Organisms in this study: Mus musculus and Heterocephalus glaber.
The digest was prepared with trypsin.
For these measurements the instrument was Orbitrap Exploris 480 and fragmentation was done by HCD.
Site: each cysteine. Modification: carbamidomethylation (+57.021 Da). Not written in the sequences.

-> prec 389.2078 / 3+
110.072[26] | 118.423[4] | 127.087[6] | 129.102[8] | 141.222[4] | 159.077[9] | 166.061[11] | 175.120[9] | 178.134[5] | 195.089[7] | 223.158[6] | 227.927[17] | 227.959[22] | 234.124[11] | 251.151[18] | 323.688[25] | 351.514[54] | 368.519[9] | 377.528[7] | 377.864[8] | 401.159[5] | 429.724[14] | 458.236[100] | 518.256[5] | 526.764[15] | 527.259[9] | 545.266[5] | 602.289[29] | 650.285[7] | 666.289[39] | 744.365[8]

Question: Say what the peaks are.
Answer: imm H = 110.07 | y(1) = 175.12 | HG internal = 195.09 | a(2) = 223.16 | b(2) = 251.15 | y(5)++ = 323.69 | y(9)+++ = 351.51 | y(7)++ = 429.72 | y(8)++ = 458.24 | y(9)-NH3++ = 518.26 | y(9)++ = 526.76 | y(6)-NH3 = 744.37

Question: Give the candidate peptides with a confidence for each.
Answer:
1. LHGPDSERVR (0.99)